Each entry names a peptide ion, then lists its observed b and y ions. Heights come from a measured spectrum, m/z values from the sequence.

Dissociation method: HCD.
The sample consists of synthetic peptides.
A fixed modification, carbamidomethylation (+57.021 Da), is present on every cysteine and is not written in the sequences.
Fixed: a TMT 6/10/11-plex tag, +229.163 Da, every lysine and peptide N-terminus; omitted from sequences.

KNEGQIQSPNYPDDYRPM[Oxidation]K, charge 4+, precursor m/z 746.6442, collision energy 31
415.760   14% (b3^2+); 470.268   100% (y5^2+); 508.300   36% (b5^2+)
527.781   21% (y6^2+); 564.843   29% (b6^2+); 620.364   7% (y3)
628.872   43% (b7^2+); 633.821   14% (y8^2+); 672.388   36% (b8^2+)
777.936   7% (b10^2+); 820.901   29% (y11^2+); 859.467   14% (b11^2+)
864.417   21% (y12^2+); 928.446   7% (y13^2+); 965.507   7% (b13^2+)
1023.021   36% (b14^2+)

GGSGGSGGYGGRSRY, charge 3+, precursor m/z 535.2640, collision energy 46
182.081   5% (y1); 287.192   12% (b1); 319.672   1% (y5^2+)
338.182   10% (y2); 344.213   16% (b2); 348.183   12% (y6^2+)
425.214   22% (y3); 429.714   4% (y7^2+); 431.245   36% (b3)
486.736   5% (y9^2+); 488.267   60% (b4); 545.288   100% (b5)
558.763   2% (y11^2+); 587.273   5% (y12^2+); 590.289   6% (b12^2+)
630.789   2% (y13^2+); 632.320   24% (b6); 659.300   8% (y14^2+)
689.342   27% (b7); 695.358   5% (y6); 746.363   61% (b8)
909.426   2% (b9); 972.465   2% (y9)

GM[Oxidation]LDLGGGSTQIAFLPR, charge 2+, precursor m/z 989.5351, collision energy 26
175.119   9% (y1); 272.172   43% (y2); 287.192   9% (b1)
385.256   22% (y3); 434.227   13% (b2); 532.324   12% (y4)
547.311   16% (b3); 603.361   18% (y5); 662.338   100% (b4)
716.445   5% (y6); 775.422   22% (b5); 832.444   8% (b6)
844.504   4% (y7); 889.465   5% (b7); 945.552   4% (y8)
946.487   5% (b8); 1032.584   3% (y9); 1089.605   5% (y10)
1146.627   5% (y11); 1203.648   18% (y12); 1262.625   3% (b11)
1316.732   34% (y13); 1375.709   3% (b12); 1431.759   4% (y14)

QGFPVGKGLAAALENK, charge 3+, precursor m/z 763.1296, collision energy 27
358.229   37% (b1); 376.276   23% (y1); 415.250   12% (b2)
490.319   42% (y2); 562.319   48% (b3); 586.863   35% (b7^2+)
615.374   13% (b8^2+); 619.361   31% (y3); 671.916   84% (b9^2+)
707.435   89% (b10^2+); 732.445   37% (y4); 736.964   7% (y10^2+)
742.953   97% (b11^2+); 758.440   37% (b5); 765.474   37% (y11^2+)
778.472   77% (b12^2+); 803.482   31% (y5); 835.014   53% (b13^2+)
863.535   100% (y13^2+); 874.520   23% (y6); 899.535   52% (b14^2+)
945.557   27% (y7); 956.556   14% (b15^2+); 965.580   57% (y15^2+)
1115.662   10% (y9)

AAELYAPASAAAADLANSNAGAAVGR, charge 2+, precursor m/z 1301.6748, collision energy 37
175.119   5% (y1); 232.140   5% (y2); 301.207   26% (b1)
331.209   4% (y3); 372.244   25% (b2); 402.246   6% (y4)
473.283   21% (y5); 501.287   100% (b3); 530.305   7% (y6)
601.342   7% (y7); 614.371   99% (b4); 715.385   4% (y8)
777.434   95% (b5); 802.417   7% (y9); 848.472   67% (b6)
916.460   5% (y10); 945.524   2% (b7); 987.497   7% (y11)
1016.561   6% (b8); 1100.581   45% (y12); 1103.593   4% (b9)
1174.631   2% (b10); 1215.608   6% (y13); 1245.668   3% (b11)
1286.645   5% (y14); 1316.705   2% (b12); 1357.682   5% (y15)
1428.719   5% (y16); 1499.756   3% (y17); 1502.769   2% (b14)
1586.788   3% (y18); 1657.825   2% (y19); 1754.878   18% (y20)
1825.915   6% (y21); 1988.978   2% (y22)